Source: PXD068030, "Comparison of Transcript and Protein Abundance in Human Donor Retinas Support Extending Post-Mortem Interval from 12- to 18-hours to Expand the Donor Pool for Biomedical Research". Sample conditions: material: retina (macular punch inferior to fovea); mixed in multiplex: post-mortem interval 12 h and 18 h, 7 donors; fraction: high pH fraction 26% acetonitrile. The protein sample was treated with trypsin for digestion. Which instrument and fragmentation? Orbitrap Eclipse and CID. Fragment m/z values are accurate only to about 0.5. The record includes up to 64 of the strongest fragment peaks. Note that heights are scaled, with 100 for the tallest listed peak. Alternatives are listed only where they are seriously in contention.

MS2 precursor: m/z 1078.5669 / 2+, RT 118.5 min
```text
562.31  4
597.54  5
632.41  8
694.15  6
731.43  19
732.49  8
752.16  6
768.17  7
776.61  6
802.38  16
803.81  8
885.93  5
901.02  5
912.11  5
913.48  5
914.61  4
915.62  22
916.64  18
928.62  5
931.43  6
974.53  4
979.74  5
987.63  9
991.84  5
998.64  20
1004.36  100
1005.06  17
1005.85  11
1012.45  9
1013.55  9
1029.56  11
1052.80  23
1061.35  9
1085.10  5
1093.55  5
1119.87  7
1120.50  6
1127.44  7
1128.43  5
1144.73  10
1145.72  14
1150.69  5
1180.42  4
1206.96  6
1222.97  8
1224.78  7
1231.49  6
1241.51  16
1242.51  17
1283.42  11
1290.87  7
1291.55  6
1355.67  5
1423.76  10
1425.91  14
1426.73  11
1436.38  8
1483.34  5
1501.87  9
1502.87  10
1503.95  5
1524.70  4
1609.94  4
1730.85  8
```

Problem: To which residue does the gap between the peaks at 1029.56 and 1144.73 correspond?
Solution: The gap amounts to 115.17; the matching residue is aspartate (D) at residue mass 115.03.

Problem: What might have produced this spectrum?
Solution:
1) (+304.21)-VDIVAINDPFIDLNYM (99%)

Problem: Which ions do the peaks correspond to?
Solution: 768.17 y6 | 1012.45 y8 | 1127.44 y9 | 1241.51 y10 | 1425.91 y12 | 1524.70 y13 | 632.41 b3 | 731.43 b4 | 802.38 b5 | 915.62 b6 | 1029.56 b7 | 1144.73 b8 | 1501.87 b11 | 1224.78 b9-NH3 | 732.49 b4 M+1 | 1128.43 y9 M+1 | 1426.73 y12 M+1 | 1502.87 b11 M+1